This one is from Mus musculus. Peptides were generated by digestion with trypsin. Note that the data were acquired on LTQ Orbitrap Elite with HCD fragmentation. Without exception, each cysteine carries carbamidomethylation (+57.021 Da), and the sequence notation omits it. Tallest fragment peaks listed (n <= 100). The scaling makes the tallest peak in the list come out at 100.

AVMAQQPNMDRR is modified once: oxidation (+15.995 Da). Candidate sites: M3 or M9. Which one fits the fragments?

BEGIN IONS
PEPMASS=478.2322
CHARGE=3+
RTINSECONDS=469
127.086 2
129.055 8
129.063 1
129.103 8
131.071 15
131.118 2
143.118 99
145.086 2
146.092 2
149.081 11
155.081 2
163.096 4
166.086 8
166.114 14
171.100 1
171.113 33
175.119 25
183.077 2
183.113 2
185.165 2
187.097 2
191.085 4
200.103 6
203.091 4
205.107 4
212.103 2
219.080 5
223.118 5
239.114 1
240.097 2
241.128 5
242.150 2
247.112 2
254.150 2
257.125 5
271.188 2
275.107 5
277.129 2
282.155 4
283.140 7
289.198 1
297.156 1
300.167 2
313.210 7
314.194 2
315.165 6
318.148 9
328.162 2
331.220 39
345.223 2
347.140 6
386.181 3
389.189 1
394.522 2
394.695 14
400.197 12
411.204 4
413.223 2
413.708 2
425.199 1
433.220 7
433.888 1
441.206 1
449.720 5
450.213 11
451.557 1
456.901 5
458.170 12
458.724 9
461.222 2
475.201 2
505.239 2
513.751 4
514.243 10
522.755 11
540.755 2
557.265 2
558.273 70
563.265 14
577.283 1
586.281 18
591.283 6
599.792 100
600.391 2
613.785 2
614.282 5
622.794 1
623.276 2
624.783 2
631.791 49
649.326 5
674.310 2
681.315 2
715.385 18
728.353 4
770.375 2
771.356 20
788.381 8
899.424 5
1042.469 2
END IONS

The ions y6++ at 394.695, y8++ at 522.755 and y9++ at 558.273 fit M3 and not M9. The modification sits at M3, so the peptide is AVM(+15.99)AQQPNMDRR.

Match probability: 99%
Matched peaks:
- a2, 143.118
- y2++, 166.114
- b2, 171.113
- y1, 175.119
- internal-M(+15.99)A-CO, 191.085
- internal-AQ, 200.103
- internal-PN, 212.103
- internal-M(+15.99)A, 219.080
- internal-VM(+15.99), 247.112
- b3-CH4SO, 254.150
- internal-QQ, 257.125
- y2-H2O, 313.210
- y2-NH3, 314.194
- b3, 318.148
- internal-AQQ, 328.162
- y2, 331.220
- internal-M(+15.99)AQ, 347.140
- y6-NH3++, 386.181
- b4, 389.189
- y6++, 394.695
- y7-H2O++, 449.720
- y7-NH3++, 450.213
- p-CH4SO+++, 456.901
- internal-PNMD, 458.170
- y7++, 458.724
- internal-M(+15.99)AQQ, 475.201
- y8-H2O++, 513.751
- y8-NH3++, 514.243
- y8++, 522.755
- y9++, 558.273
- y4, 577.283
- y10-CH4SO++, 599.792
- y10-NH3++, 623.276
- y10++, 631.791
- y5-NH3, 674.310
- y6-H2O, 770.375
- y6-NH3, 771.356
- y6, 788.381
- y7-NH3, 899.424